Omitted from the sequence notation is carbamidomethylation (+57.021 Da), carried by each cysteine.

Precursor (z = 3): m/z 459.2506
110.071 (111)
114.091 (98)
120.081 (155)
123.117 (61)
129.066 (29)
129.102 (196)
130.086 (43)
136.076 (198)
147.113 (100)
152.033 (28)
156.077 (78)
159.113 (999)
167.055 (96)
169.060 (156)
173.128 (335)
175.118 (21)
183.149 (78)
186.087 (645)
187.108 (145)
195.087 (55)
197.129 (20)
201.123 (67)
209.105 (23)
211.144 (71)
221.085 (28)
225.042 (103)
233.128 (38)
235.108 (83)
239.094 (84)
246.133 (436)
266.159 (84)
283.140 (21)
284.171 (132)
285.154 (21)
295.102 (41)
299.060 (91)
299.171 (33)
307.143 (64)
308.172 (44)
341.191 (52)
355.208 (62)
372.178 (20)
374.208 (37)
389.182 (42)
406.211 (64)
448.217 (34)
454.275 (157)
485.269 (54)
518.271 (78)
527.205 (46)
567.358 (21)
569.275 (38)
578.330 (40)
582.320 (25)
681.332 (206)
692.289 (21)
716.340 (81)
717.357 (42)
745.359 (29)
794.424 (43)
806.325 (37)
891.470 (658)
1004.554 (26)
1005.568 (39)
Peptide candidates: {"SVGQLPIYYAHK": "99%"}
Mods: none | Mass error: +0.3 ppm | Intensity explained: 59% | Observed mass: 1374.730 Da
Annotated peaks:
110.071 (111) immonium H
114.091 (98) ?
120.081 (155) ?
123.117 (61) ?
129.066 (29) ?
129.102 (196) y(1)-H2O
130.086 (43) y(1)-NH3
136.076 (198) immonium Y
147.113 (100) y(1)
152.033 (28) ?
156.077 (78) ?
159.113 (999) a(2)
167.055 (96) ?
169.060 (156) ?
173.128 (335) ?
175.118 (21) ?
183.149 (78) int. LP-CO
186.087 (645) int. GQ
187.108 (145) b(2)
195.087 (55) ?
197.129 (20) ?
201.123 (67) ?
209.105 (23) int. AH
211.144 (71) int. LP
221.085 (28) ?
225.042 (103) ?
233.128 (38) ?
235.108 (83) int. YA
239.094 (84) ?
246.133 (436) ?
266.159 (84) y(2)-H2O
283.140 (21) ?
284.171 (132) y(2)
285.154 (21) int. VGQ
295.102 (41) ?
299.060 (91) ?
299.171 (33) int. GQL
307.143 (64) ?
308.172 (44) ?
341.191 (52) ?
355.208 (62) y(3)
372.178 (20) ?
374.208 (37) int. PIY
389.182 (42) ?
406.211 (64) ?
448.217 (34) ?
454.275 (157) ?
485.269 (54) b(5)
518.271 (78) y(4)
527.205 (46) ?
567.358 (21) ?
569.275 (38) ?
578.330 (40) ?
582.320 (25) b(6)
681.332 (206) y(5)
692.289 (21) ?
716.340 (81) ?
717.357 (42) ?
745.359 (29) ?
794.424 (43) y(6)
806.325 (37) ?
891.470 (658) y(7)
1004.554 (26) y(8)
1005.568 (39) ?

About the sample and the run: Biological source: Flavobacterium johnsoniae. Recorded for this sample: strain: CJ1827 (streptomycin-resistant derivative of ATCC 17061); material: cell lysate; medium: Casitone Yeast Extract (CYE); extract: anti-GFP co-immunoprecipitation after DSSO cross-linking. Proteolytic enzyme: trypsin. Instrument for these spectra: Q Exactive Plus. These are deconvoluted peaks, so an ion of higher charge, the precursor included, can appear at its 1+ m/z.